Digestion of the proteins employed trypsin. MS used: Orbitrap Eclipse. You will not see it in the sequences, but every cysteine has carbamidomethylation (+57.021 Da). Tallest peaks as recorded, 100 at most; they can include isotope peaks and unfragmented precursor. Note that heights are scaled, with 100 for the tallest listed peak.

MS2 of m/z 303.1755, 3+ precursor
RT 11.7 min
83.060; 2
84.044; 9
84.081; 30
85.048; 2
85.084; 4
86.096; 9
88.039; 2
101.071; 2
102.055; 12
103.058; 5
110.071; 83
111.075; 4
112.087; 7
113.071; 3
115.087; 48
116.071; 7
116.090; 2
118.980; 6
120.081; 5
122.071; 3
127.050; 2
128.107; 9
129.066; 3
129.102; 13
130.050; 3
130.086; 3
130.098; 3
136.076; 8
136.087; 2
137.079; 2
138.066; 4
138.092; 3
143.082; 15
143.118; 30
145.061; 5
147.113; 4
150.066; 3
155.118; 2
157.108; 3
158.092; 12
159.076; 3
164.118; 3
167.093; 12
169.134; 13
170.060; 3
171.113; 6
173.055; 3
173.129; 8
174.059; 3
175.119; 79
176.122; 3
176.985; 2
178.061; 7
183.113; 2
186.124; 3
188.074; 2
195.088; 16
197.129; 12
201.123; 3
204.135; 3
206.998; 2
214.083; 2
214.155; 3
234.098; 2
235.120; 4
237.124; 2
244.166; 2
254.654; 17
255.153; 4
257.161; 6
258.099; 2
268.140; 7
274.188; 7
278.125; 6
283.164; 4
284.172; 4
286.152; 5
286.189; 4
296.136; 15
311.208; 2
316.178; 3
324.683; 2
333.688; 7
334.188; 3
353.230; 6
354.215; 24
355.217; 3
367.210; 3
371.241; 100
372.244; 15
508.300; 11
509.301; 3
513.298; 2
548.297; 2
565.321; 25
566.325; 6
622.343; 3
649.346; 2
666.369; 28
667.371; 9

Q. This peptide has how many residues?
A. The peptide is 9 residues long.

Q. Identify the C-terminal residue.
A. It is arginine (R).

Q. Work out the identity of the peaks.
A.
- y1, 175.12
- y2, 274.19
- y3, 371.24
- y3 2+, 186.12
- y4, 508.30
- y4 2+, 254.65
- y5, 565.32
- y5 2+, 283.16
- y6, 666.37
- y6 2+, 333.69
- b2, 143.08
- y1-H2O, 157.11
- y1-NH3, 158.09
- y2-NH3, 257.16
- y3-H2O, 353.23
- y3-NH3, 354.22
- y5-NH3, 548.30
- y6-NH3, 649.35
- y6-H2O 2+, 324.68
- a2, 115.09
- a3, 214.16
- int AV-CO, 143.12
- int TG, 159.08
- int GH-CO, 167.09
- int PV-CO, 169.13
- int AV, 171.11
- int VT-CO, 173.13
- int VT-H2O, 183.11
- int GH, 195.09
- int PV, 197.13
- int VT, 201.12
- int HP, 235.12
- int TGH-H2O, 278.13
- int TGH, 296.14
- int HPV, 334.19
- imm. H, 110.07
- imm. R-NH3, 112.09
- imm. H 13C, 111.08
- a2 13C, 116.09
- y1 13C, 176.12
- y4 2+ 13C, 255.15
- y3-NH3 13C, 355.22
- y3 13C, 372.24
- y4 13C, 509.30
- y5 13C, 566.33
- y6 13C, 667.37

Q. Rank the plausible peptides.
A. AAVTGHPVR [0.99]

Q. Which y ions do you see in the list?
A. y1, y2, y3, y4, y5 and y6.

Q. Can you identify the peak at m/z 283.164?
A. The signal at m/z 283.164 is annotated y5 2+: the last 5 residues (GHPVR), charge 2+.

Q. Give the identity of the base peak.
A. The ion y3 accounts for m/z 371.241: the last 3 residues (PVR), charge 1+.